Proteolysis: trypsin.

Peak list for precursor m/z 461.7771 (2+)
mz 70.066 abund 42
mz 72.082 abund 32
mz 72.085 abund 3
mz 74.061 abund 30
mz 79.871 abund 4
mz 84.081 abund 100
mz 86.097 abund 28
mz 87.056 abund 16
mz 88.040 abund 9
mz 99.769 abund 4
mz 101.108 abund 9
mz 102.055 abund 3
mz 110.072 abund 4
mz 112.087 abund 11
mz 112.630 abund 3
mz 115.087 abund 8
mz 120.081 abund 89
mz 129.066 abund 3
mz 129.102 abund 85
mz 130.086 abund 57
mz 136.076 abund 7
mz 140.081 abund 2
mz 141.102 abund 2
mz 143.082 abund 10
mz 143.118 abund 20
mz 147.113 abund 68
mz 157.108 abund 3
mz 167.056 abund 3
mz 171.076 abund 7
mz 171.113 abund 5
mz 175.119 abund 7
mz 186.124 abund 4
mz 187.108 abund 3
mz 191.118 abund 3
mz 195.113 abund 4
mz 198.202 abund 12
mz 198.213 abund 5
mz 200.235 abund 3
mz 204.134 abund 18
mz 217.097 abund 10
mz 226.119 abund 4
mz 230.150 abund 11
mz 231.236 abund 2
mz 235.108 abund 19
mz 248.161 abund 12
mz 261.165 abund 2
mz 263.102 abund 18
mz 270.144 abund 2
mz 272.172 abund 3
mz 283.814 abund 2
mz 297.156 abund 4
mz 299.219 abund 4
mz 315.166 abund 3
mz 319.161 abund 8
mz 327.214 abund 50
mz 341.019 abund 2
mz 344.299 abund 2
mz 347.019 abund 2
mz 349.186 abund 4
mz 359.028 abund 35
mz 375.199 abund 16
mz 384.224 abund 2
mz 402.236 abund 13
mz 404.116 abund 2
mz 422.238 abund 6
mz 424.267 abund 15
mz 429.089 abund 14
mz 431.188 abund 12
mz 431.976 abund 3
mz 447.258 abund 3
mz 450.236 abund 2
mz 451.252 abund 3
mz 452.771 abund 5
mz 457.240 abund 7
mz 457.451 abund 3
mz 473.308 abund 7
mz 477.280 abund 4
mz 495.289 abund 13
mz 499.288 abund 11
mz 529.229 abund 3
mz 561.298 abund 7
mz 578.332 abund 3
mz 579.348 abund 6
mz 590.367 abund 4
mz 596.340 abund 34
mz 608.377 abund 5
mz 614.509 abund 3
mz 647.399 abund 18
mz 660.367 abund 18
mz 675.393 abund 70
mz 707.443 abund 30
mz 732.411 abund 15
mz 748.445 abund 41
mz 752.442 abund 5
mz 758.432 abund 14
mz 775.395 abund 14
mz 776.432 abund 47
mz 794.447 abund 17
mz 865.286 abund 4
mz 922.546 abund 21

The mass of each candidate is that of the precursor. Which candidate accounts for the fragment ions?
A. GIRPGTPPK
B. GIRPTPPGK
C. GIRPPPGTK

Answer C: GIRPPPGTK.

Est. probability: 99%
Labelled peaks: imm P (70.066) | imm T (74.061) | imm K-NH3 (84.081) | imm L/I (86.097) | imm K (101.108) | imm R-NH3 (112.087) | y1-H2O (129.102) | y1-NH3 (130.086) | a2 (143.118) | y1 (147.113) | b2 (171.113) | y2-H2O (230.150) | y2 (248.161) | b5 2+ (261.165) | a3 (299.219) | b3 (327.214) | internal PPPG (349.186) | y4-H2O (384.224) | y4 (402.236) | b4 (424.267) | internal PPPGT (450.236) | prec-H2O 2+ (452.771) | y5 (499.288) | y6-H2O (578.332) | y6 (596.340) | a7 (647.399) | b7 (675.393) | y7 (752.442) | b8-H2O (758.432) | prec (922.546)